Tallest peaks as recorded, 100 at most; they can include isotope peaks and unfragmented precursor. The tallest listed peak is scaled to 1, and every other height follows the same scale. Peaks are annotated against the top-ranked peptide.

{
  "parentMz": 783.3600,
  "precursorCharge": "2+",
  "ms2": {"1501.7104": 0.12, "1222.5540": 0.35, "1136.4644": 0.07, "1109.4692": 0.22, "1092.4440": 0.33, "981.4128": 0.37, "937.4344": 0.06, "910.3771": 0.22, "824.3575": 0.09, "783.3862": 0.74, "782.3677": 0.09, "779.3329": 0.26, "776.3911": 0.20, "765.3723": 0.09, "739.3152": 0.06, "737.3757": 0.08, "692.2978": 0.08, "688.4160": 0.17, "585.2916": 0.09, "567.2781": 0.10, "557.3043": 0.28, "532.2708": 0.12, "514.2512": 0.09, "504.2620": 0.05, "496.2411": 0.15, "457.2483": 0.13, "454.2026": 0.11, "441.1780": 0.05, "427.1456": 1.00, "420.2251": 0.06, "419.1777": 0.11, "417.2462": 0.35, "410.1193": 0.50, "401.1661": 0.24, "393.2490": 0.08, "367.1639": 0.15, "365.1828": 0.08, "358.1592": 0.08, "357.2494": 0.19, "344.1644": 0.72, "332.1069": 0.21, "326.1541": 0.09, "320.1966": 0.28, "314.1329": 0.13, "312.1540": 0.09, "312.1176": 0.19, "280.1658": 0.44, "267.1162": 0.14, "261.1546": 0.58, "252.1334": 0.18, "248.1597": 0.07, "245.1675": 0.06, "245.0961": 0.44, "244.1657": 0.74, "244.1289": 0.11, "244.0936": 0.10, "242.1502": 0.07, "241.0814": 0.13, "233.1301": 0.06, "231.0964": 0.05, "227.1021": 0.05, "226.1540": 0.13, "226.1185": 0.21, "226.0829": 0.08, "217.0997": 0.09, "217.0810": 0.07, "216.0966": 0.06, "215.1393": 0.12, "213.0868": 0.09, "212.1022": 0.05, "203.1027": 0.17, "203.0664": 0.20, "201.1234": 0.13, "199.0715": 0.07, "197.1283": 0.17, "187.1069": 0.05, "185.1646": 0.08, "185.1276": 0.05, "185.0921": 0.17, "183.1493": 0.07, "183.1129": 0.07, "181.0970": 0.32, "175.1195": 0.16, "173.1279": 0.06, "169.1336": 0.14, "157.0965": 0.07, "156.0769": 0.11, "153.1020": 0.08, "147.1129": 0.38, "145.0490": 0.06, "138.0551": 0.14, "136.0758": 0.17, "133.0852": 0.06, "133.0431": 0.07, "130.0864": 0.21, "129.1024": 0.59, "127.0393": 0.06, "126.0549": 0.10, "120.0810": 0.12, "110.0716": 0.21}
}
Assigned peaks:
  129.1024 y1-H2O
  130.0864 y1-NH3
  133.0431 imm C(cam)
  147.1129 y1
  181.0970 b2-CH4SO
  217.0997 a2
  244.1289 y2-NH3
  245.0961 b2
  261.1546 y2
  280.1658 b3-CH4SO
  326.1541 b3-H2O
  344.1644 b3
  393.2490 b4-CH4SO
  417.2462 y4
  457.2483 b4
  532.2708 y5
  692.2978 y6
  779.3329 y7
  910.3771 y8
  981.4128 y9
  1092.4440 y10-NH3
  1109.4692 y10
  1222.5540 y11
Proposed peptide: M[+15.9949]PVIQAMSC[+57.0215]DGVNK
Confidence in the match: confident, 99%
Not ruled out: n/a
Calculated mass: 1564.7048 Da; Mass error: +0.4 ppm; Bond coverage: 11 of 13; Precursor neutral mass: 1564.705 Da

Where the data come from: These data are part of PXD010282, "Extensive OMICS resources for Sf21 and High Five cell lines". Species in the dataset: Spodoptera frugiperda and Trichoplusia ni. Conditions of this sample: strain: Sf21; material: cells; extract: tryptic peptides, high pH reversed-phase prefractionated; method: MaxQuant Andromeda peak list, HCD FTMS. Proteolysis was carried out with trypsin. Fragment m/z values are singly charged equivalents where a charge could be assigned, and as recorded otherwise.